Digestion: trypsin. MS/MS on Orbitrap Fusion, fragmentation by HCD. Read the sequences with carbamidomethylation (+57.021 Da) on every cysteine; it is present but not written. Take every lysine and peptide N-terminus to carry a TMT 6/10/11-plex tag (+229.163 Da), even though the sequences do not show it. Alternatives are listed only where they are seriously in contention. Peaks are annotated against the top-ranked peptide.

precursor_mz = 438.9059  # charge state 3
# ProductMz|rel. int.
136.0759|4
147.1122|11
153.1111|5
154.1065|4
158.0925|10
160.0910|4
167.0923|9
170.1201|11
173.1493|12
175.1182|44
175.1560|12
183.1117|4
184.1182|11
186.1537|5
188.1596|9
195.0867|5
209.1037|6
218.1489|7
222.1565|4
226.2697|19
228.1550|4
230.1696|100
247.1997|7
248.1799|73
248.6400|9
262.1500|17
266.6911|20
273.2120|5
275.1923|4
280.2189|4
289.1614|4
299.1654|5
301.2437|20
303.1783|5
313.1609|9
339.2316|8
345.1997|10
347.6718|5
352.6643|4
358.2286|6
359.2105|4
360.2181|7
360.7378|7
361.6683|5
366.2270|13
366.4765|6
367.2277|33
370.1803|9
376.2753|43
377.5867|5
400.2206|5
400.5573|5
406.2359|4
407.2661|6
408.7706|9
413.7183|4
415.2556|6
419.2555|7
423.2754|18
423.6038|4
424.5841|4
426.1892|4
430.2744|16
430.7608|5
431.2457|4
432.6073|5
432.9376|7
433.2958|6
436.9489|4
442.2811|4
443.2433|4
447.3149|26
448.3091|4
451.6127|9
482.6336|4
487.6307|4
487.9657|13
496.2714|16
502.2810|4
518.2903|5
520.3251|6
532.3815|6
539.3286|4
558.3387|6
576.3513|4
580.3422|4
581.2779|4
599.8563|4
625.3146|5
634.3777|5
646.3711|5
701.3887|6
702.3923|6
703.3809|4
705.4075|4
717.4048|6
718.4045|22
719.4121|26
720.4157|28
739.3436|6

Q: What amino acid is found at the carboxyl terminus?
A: The residue is lysine (K).

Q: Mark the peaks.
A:
* 376.2753 = y1
* 447.3149 = y2
* 576.3513 = y3
* 367.2277 = b1
* 184.1182 = b1++
* 496.2714 = b2
* 248.6400 = b2++
* 625.3146 = b3
* 313.1609 = b3++
* 370.1803 = b4++
* 558.3387 = y3-H2O
* 361.6683 = b4-NH3++
* 426.1892 = b5-NH3++
* 339.2316 = a1
* 230.1696 = whole tag

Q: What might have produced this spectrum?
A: HEENEAK (confidence 0.99)

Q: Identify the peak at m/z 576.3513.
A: The peak at m/z 576.3513 is the ion y3, which here means the last 3 residues (EAK), charge 1+.

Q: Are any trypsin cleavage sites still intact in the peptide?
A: Missed cleavages: none.

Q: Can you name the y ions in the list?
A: y1, y2 and y3.